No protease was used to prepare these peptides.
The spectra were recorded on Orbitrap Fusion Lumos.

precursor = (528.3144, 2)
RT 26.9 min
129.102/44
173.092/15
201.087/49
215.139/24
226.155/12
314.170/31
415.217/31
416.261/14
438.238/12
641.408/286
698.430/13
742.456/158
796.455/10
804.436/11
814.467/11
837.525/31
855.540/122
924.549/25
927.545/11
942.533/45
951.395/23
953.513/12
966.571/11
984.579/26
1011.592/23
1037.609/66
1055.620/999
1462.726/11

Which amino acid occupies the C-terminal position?
Leucine or isoleucine, symbol L/I.

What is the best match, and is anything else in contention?
- AEITPKGRAL: 0.99

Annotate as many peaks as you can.
p 1055.620; y6 641.408; y7 742.456; y8 855.540; b2 201.087; y8-H2O 837.525; b4 415.217; b3 314.170; y9 984.579; a2 173.092; y4 416.261; y9-H2O 966.571

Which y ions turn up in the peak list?
y4, y6, y7, y8 and y9.

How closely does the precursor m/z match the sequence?
Calculation gives m/z 528.3140, hence an error of +0.7 ppm.